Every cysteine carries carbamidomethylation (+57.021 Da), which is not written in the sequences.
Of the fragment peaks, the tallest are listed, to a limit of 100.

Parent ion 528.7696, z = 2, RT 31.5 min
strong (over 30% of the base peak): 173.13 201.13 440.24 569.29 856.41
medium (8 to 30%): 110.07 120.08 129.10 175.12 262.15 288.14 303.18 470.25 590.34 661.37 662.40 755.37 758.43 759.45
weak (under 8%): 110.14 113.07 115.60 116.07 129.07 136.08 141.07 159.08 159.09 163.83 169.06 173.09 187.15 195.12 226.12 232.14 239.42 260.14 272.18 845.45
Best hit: SITWEHAGR
Confidence in the match: very high
Not ruled out: none
Precursor mass error: +9.3 ppm
Explained intensity: 69%
Backbone bonds with an ion: 7 of 8
Measured neutral mass: 1055.525 Da
Stretches of unproven order: S1-I2
Peak assignments:
  173.13 a2
  856.41 y7
  569.29 y5
  440.24 y4
  201.13 b2
  755.37 y6
  110.07 H immonium
  175.12 y1
  470.25 b4-18
  288.14 int TW
  303.18 y3
  159.09 W immonium
  260.14 int TW-28
  232.14 y2
  129.07 int AG

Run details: The sample material stems from Homo sapiens. Fragmentation used: HCD.